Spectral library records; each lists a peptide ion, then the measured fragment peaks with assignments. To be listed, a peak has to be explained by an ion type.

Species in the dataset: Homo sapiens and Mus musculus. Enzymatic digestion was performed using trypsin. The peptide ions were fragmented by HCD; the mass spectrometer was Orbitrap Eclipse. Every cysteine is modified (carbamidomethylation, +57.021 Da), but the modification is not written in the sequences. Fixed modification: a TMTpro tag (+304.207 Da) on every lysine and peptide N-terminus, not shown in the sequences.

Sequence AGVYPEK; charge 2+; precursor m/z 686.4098
136.076 | 5 [imm Y]
305.215 | 29 [cleaved tag]
348.257 | 14 [a1]
376.252 | 30 [b1]
433.274 | 43 [b2]
451.321 | 39 [y1]
504.347 | 35 [a3]
532.342 | 68 [b3]
562.352 | 2 [y2-18]
580.363 | 10 [y2]
659.407 | 2 [y3-18]
667.411 | 19 [a4]
677.416 | 100 [y3]
695.406 | 56 [b4]
840.479 | 32 [y4]
893.506 | 3 [a6]
921.498 | 9 [b6]
996.570 | 10 [y6]
Assignment confidence: high

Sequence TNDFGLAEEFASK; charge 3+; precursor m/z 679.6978
120.081 | 30 [imm F]
143.118 | 2 [GL-28 internal]
171.113 | 2 [GL internal]
173.092 | 5 [AE-28 internal]
185.128 | 2 [LA internal]
201.087 | 15 [AE internal]
231.098 | 2 [EE-28 internal]
241.082 | 5 [EE-18 internal]
249.123 | 3 [EF-28 internal]
259.092 | 6 [EE internal]
277.118 | 2 [EF internal]
305.215 | 7 [cleaved tag]
330.130 | 3 [AEE internal]
406.263 | 4 [b1]
451.320 | 23 [y1]
520.305 | 5 [b2]
520.342 | 2 [y2-18]
538.352 | 40 [y2]
591.378 | 2 [y3-18]
609.389 | 25 [y3]
635.332 | 39 [b3]
754.406 | 3 [a4]
756.457 | 11 [y4]
782.400 | 13 [b4]
811.427 | 2 [a5]
821.411 | 3 [b5-18]
839.421 | 100 [b5]
868.480 | 1 [y5-17]
885.499 | 3 [y5]
924.510 | 8 [a6]
952.505 | 23 [b6]
1014.541 | 2 [y6]
1023.542 | 8 [b7]
1152.584 | 4 [b8]
1281.626 | 4 [b9]
Assignment confidence: high

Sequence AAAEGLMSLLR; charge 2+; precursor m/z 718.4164
158.092 | 18 [y1-17]
175.119 | 100 [y1]
258.108 | 12 [AEG internal]
271.176 | 19 [y2-17]
288.203 | 12 [y2]
305.215 | 36 [cleaved tag]
348.257 | 28 [a1]
376.252 | 47 [b1]
384.261 | 10 [y3-17]
401.287 | 13 [y3]
419.294 | 11 [a2]
447.289 | 35 [b2]
470.309 | 10 [y4-18]
488.320 | 11 [y4]
518.325 | 20 [b3]
647.369 | 17 [b4]
704.390 | 95 [b5]
772.439 | 10 [y7-17]
789.466 | 95 [y7]
817.474 | 66 [b6]
918.506 | 20 [y8]
948.513 | 15 [b7]
989.544 | 30 [y9]
1017.537 | 21 [b8-18]
1035.543 | 18 [b8]
1060.582 | 42 [y10]
Assignment confidence: high

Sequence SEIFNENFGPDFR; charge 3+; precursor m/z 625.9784
120.081 | 79 [imm F]
155.081 | 3 [GP internal]
158.092 | 4 [y1-17]
175.119 | 15 [y1]
213.087 | 7 [PD internal]
216.098 | 3 [NE-28 internal]
226.082 | 8 [NE-18 internal]
234.124 | 4 [FN-28 internal]
244.093 | 7 [NE internal]
262.119 | 9 [FN internal]
267.637 | 4 [y4^2]
270.108 | 7 [GPD internal]
305.161 | 9 [y2-17]
305.215 | 5 [cleaved tag]
322.188 | 98 [y2]
360.156 | 2 [PDF internal]
364.252 | 2 [a1]
392.247 | 16 [b1]
417.177 | 2 [FGPD internal]
420.188 | 3 [y3-17]
437.214 | 4 [y3]
493.294 | 17 [a2]
503.279 | 7 [b2-18]
517.241 | 6 [y4-17]
521.289 | 100 [b2]
534.267 | 11 [y4]
574.262 | 6 [y5-17]
591.289 | 32 [y5]
606.378 | 22 [a3]
616.363 | 5 [b3-18]
634.373 | 78 [b3]
738.357 | 17 [y6]
753.446 | 6 [a4]
781.441 | 23 [b4]
835.373 | 6 [y7-17]
852.399 | 14 [y7]
895.483 | 9 [b5]
963.432 | 3 [y8-18]
964.421 | 4 [y8-17]
981.441 | 6 [y8]
1024.527 | 3 [b6]
1078.458 | 3 [y9-17]
1095.485 | 3 [y9]
Assignment confidence: high

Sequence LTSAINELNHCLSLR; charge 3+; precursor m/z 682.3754
158.092 | 5 [y1-17]
175.119 | 26 [y1]
216.098 | 5 [NE-28 internal]
226.082 | 8 [NE-18 internal]
228.134 | 9 [IN internal]
244.093 | 12 [NE internal]
252.109 | 9 [NH internal]
288.203 | 7 [y2]
298.097 | 8 [HC internal]
305.214 | 15 [cleaved tag]
357.177 | 5 [INE internal]
375.235 | 16 [y3]
390.304 | 13 [a1]
393.208 | 8 [y6^2]
412.140 | 6 [NHC internal]
418.299 | 36 [b1]
488.319 | 20 [y4]
501.336 | 7 [b2-18]
519.346 | 20 [b2]
525.224 | 6 [LNHC internal]
578.383 | 6 [a3]
588.368 | 31 [b3-18]
606.378 | 49 [b3]
648.350 | 43 [y5]
649.420 | 20 [a4]
659.404 | 15 [b4-18]
677.415 | 100 [b4]
768.383 | 5 [y6-17]
785.408 | 36 [y6]
790.498 | 36 [b5]
882.424 | 7 [y7-17]
899.450 | 43 [y7]
904.542 | 13 [b6]
995.507 | 5 [y8-17]
1012.533 | 22 [y8]
1033.584 | 18 [b7]
1123.563 | 6 [y9-18]
1124.555 | 6 [y9-17]
1141.577 | 13 [y9]
1238.594 | 11 [y10-17]
1255.617 | 28 [y10]
1368.700 | 7 [y11]
1526.771 | 6 [y13]
1527.771 | 8 [y13+i]
1627.817 | 6 [y14]
1628.826 | 6 [y14+i]
Assignment confidence: high